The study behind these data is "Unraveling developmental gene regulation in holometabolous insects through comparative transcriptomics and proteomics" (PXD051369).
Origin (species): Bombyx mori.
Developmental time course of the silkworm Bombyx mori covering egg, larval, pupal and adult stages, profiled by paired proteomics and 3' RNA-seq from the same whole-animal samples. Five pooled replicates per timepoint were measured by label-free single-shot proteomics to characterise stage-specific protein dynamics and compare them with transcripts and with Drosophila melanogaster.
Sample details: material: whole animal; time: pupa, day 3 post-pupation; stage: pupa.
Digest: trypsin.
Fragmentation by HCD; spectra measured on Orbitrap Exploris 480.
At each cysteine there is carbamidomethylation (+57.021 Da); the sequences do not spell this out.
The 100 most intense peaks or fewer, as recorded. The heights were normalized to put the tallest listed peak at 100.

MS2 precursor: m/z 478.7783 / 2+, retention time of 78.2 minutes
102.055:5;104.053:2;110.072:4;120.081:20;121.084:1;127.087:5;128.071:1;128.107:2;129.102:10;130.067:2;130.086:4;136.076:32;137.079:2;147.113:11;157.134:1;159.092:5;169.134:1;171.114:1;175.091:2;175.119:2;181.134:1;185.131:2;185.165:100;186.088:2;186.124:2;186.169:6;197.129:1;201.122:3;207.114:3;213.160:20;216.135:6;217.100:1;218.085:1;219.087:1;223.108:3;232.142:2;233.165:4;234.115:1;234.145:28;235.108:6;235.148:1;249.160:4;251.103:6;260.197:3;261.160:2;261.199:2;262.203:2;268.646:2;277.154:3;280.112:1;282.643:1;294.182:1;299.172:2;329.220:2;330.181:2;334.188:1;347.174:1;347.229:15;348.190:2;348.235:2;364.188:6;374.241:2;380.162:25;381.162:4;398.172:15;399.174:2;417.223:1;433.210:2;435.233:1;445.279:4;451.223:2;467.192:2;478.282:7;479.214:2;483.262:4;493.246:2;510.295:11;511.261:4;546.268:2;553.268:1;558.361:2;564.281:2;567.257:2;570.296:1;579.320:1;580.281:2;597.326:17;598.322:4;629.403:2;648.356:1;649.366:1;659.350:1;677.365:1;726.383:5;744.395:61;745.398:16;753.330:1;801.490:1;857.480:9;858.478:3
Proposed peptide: VIFSYLSK (99%)
Mods: none; Chemical formula: C47H73N9O12; Bond coverage: 7 of 7; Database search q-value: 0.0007; Protein: Aldose 1-epimerase (101741280, A0A8R2AIQ5); Residues: 127-134; Protein's organism: Bombyx mori
Peak identities:
- 120.081: imm. F
- 121.084: imm. F M+1
- 129.102: y1-18
- 130.086: y1-17
- 136.076: imm. Y
- 137.079: imm. Y M+1
- 147.113: y1
- 185.165: a2
- 186.169: a2 M+1
- 201.122: int. LS
- 207.114: int. FS-28
- 213.160: b2
- 216.135: y2-18
- 217.100: int. FS-18
- 223.108: int. SY-28
- 233.165: int. IF-28
- 234.145: y2
- 235.108: int. FS
- 235.148: y2 M+1
- 249.160: int. YL-28
- 251.103: int. SY
- 261.160: int. IF
- 277.154: int. YL
- 329.220: y3-18
- 330.181: int. IFS-18
- 347.229: y3
- 348.190: int. IFS
- 348.235: y3 M+1
- 364.188: y6-17(2+)
- 380.162: int. FSY-18
- 381.162: int. FSY-18 M+1
- 398.172: int. FSY
- 399.174: int. FSY M+1
- 451.223: int. SYLS
- 510.295: y4
- 579.320: y5-18
- 597.326: y5
- 726.383: y6-18
- 744.395: y6
- 745.398: y6 M+1
- 857.480: y7
- 858.478: y7 M+1